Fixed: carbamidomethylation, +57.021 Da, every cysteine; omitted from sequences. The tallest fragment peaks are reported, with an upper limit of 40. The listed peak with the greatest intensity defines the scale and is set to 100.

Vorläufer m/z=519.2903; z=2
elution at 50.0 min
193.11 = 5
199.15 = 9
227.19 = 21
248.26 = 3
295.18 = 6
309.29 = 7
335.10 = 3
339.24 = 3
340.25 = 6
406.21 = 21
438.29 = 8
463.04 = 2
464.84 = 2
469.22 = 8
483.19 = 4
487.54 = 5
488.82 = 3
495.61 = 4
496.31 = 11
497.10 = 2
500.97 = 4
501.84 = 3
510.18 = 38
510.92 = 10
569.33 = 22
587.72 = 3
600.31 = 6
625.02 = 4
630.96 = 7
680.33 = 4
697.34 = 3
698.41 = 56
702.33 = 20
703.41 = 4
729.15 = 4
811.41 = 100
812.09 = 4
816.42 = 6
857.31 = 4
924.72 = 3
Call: LLIEMEQR[Label:13C(6)] (99%)
Molecular formula: C38[13C]6H78N12O14S | Monoisotopic mass: 1036.5682 Da | Precursor mass error: -2.1 ppm | Cleavages seen: 6 of 7 | Residues the ladder does not order: none
Ions assigned: a2 = 199.15, b2 = 227.19, y2 = 309.29, b3 = 340.25, y6^2+ = 406.21, y3 = 438.29, b4 = 469.22, prec-H2O^2+ = 510.18, y4 = 569.33, b5 = 600.31, y5-H2O = 680.33, y5 = 698.41, y6 = 811.41, b7 = 857.31

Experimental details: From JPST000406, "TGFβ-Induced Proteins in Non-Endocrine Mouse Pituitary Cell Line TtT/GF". Sample organism: Mus musculus. Sample conditions: strain: TtT/GF; material: cultured cells; silac mix: vehicle (light) and SB431542 TGFβ receptor I inhibitor (heavy); fraction: fraction 4. Digestion protease: trypsin. The spectra were recorded on LTQ Orbitrap. Expect fragment mass errors of up to 0.5 m/z.